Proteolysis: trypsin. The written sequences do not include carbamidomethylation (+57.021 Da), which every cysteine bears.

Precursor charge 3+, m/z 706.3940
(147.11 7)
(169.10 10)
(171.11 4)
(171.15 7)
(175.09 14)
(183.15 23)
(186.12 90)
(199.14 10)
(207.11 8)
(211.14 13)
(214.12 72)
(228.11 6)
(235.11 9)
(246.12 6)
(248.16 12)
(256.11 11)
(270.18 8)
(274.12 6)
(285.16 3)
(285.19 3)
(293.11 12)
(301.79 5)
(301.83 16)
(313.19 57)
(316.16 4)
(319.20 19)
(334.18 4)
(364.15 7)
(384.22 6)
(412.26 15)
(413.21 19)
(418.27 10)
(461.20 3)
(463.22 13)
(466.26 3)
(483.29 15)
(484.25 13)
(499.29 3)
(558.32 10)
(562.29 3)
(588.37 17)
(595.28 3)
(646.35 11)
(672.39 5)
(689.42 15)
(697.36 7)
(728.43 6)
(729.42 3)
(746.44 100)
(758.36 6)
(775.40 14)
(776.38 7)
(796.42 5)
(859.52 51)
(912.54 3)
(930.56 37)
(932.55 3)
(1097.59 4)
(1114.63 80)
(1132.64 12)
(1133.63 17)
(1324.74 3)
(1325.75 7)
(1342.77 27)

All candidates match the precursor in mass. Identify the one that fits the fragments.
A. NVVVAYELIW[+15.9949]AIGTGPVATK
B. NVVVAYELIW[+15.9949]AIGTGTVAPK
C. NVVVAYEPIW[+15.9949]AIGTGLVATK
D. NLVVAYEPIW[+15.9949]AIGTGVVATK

C, peptide NVVVAYEPIW[+15.9949]AIGTGLVATK. Matched fragment ions of the b and y series: 11 for A, 8 for B, 17 for C and 4 for D.

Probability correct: 90%
Peaks accounted for:
  746.44 y8
  186.12 a2
  1114.63 y11-H2O
  214.12 b2
  313.19 b3
  859.52 y9
  930.56 y10
  1342.77 y13
  183.15 internal-PI-CO
  319.20 y3
  588.37 y6
  689.42 y7
  412.26 b4
  483.29 b5
  775.40 b7
  463.22 internal-VAYE
  211.14 internal-PI
  1132.64 y11
  293.11 internal-YE
  248.16 y2
  646.35 b6
  199.14 internal-VV
  418.27 y4
  235.11 internal-AY
  270.18 internal-VVA
  207.11 internal-AY-CO
  171.15 internal-VV-CO
  364.15 internal-AYE
  1325.75 y13-NH3
  147.11 y1
  728.43 y8-H2O
  246.12 internal-W[+15.9949]A-CO
  274.12 internal-W[+15.9949]A
  758.36 b7-NH3
  672.39 y7-NH3
  316.16 internal-IW[+15.9949]
  334.18 internal-VAY
  171.11 internal-VA
  729.42 y8-NH3
  285.19 a3
  461.20 internal-AYEP